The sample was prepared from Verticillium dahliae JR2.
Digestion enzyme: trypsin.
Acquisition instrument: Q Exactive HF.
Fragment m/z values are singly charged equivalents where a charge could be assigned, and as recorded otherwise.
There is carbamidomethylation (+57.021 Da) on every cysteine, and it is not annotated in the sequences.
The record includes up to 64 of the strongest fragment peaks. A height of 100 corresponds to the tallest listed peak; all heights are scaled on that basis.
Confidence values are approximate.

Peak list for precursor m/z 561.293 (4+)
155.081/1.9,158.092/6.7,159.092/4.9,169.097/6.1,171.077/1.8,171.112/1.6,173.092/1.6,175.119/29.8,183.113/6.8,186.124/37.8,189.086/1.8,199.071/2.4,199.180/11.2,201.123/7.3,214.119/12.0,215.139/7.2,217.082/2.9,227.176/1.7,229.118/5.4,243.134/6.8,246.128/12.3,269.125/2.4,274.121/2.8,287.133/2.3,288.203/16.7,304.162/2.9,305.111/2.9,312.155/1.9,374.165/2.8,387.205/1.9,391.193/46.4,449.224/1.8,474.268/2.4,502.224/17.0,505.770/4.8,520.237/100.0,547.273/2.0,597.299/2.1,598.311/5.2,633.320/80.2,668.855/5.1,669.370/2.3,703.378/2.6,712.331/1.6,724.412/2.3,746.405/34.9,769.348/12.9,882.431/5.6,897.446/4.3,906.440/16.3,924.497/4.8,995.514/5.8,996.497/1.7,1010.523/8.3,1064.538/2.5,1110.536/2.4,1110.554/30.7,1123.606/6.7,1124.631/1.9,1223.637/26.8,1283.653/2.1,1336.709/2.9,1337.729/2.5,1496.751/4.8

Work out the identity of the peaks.
m/z 520.24: y4+
m/z 633.32: y5+
m/z 391.19: y3+
m/z 186.12: a2+
m/z 746.41: y6+
m/z 1110.55: b10+
m/z 175.12: y1+
m/z 1223.64: b11+
m/z 502.22: y4-H2O+
m/z 906.44: y7+
m/z 246.13: int. LC-CO
m/z 214.12: b2+
m/z 199.18: int. IL-CO
m/z 201.12: int. DI-CO
m/z 215.14: int. LE-CO
m/z 243.13: int. LE
m/z 158.09: y1-NH3+
m/z 229.12: int. DI
m/z 1496.75: b13+
m/z 217.08: int. ES
m/z 304.16: y2+
m/z 274.12: int. LC
m/z 374.17: y3-NH3+
m/z 199.07: int. ES-H2O
m/z 287.13: y2-NH3+
m/z 597.30: int. PVRED
m/z 547.27: b10-NH3++
m/z 387.21: int. ILC
m/z 155.08: int. GP
m/z 189.09: int. ES-CO
m/z 227.18: int. IL
m/z 712.33: int. PVREDD

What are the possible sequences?
NVKGPVREDDILCLLESER (99%)

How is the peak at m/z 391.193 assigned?
The annotation at m/z 391.193 is y3+, which stands for the last 3 residues (SER), charge 1+.

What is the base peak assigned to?
What appears at m/z 520.237 is y4+, namely the last 4 residues (ESER), charge 1+.

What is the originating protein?
40S ribosomal protein S28 (BJF96_g2443, A0A2J8E2C3), residues 44 to 62; it is shared, with other genes numbering 1.

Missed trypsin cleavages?
2, after K3 and R7.